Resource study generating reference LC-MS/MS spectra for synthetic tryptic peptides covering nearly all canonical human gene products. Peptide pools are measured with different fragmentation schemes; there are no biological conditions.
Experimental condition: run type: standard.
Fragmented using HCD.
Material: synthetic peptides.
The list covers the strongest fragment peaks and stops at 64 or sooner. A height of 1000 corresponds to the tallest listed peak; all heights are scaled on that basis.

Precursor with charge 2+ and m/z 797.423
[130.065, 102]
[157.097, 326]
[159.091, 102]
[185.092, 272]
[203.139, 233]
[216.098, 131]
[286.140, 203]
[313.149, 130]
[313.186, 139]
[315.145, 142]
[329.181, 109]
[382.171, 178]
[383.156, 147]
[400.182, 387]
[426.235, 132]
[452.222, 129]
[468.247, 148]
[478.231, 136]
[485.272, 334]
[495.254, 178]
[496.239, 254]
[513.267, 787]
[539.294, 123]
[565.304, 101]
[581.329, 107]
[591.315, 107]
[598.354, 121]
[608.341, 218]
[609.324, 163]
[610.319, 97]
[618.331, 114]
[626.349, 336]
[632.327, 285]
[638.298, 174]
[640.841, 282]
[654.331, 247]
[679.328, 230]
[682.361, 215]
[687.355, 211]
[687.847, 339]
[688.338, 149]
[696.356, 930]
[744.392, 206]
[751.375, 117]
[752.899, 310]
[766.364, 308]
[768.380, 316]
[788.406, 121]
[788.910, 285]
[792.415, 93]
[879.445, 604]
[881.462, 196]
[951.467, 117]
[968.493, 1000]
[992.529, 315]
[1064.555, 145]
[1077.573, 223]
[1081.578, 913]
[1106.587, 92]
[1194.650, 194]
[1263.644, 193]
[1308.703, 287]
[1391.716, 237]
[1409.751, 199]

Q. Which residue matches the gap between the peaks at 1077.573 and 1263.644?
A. The match is tryptophan (W): gap 186.071, residue mass 186.079.

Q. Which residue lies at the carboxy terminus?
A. Alanine (A).

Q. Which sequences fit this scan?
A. SPTNLLSLNHWQLA (confidence 99%)

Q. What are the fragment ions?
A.
203.139: y2+ +LA
654.331: y5+ +HWQ
768.380: y6+ +N
881.462: y7+ +L
968.493: y8+ +S
1081.578: y9+ +L
1308.703: y11+ +NL
1409.751: y12+ +T
185.092: b2+ +SP
286.140: b3+ +T
400.182: b4+ +N
513.267: b5+ +L
626.349: b6+ +L
1077.573: b10+
1263.644: b11+ +W
632.327: b11++
1391.716: b12+ +Q
696.356: b12++
752.899: b13++ +L
313.186: y3-H2O+
951.467: y8-NH3+
1064.555: y9-NH3+
382.171: b4-H2O+
383.156: b4-NH3+
495.254: b5-H2O+
496.239: b5-NH3+
608.341: b6-H2O+
609.324: b6-NH3+
687.355: b12-H2O++
687.847: b12-NH3++
744.392: b13-NH3++
157.097: a2+
485.272: a5+
598.354: a6+
788.910: prec-NH3++
216.098: internal-TN
313.149: internal-PTN
315.145: internal-WQ
329.181: internal-TNL
426.235: internal-PTNL
452.222: internal-SLNH
159.091: imm(W)

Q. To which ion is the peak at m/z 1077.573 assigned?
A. Ion: b10+. m/z: 1077.573. Corresponds to the first 10 residues (SPTNLLSLNH), charge 1+.

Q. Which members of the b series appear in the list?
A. b2, b3, b4, b5, b6, b10, b11, b12 and b13.